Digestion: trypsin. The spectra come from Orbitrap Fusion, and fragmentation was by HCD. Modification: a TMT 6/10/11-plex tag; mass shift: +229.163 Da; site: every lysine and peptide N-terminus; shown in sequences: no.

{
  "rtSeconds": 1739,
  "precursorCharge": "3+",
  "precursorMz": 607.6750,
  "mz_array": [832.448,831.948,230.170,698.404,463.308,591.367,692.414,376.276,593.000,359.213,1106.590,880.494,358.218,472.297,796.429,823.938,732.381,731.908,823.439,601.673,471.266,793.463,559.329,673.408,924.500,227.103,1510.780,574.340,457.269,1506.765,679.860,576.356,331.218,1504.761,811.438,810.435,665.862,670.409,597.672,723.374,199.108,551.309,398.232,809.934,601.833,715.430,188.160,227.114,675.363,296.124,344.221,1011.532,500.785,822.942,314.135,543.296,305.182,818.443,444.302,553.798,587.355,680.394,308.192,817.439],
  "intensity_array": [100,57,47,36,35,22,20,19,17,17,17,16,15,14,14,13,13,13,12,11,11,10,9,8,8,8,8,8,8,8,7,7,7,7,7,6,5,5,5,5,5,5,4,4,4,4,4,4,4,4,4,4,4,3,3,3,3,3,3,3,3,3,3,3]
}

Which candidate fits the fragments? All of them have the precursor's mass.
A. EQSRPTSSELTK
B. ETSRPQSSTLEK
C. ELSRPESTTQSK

Answer: C

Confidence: near certain
Explained peaks:
* 199.108 = int. PE-CO
* 227.103 = int. PE
* 230.170 = intact tag
* 296.124 = int. PES-H2O
* 314.135 = int. PES
* 331.218 = a1
* 358.218 = b4(2+)
* 359.213 = b1
* 376.276 = y1
* 398.232 = b5-NH3(2+)
* 444.302 = a2
* 463.308 = y2
* 471.266 = b6(2+)
* 472.297 = b2
* 553.798 = y8(2+)
* 559.329 = b3
* 574.340 = y3-NH3
* 591.367 = y3
* 601.673 = p-H2O(3+)
* 675.363 = y10(2+)
* 679.860 = b10(2+)
* 692.414 = y4
* 698.404 = b4-NH3
* 715.430 = b4
* 723.374 = b11(2+)
* 731.908 = y11(2+)
* 793.463 = y5
* 880.494 = y6
* 924.500 = b6-NH3
* 1011.532 = b7-NH3
* 1106.590 = y8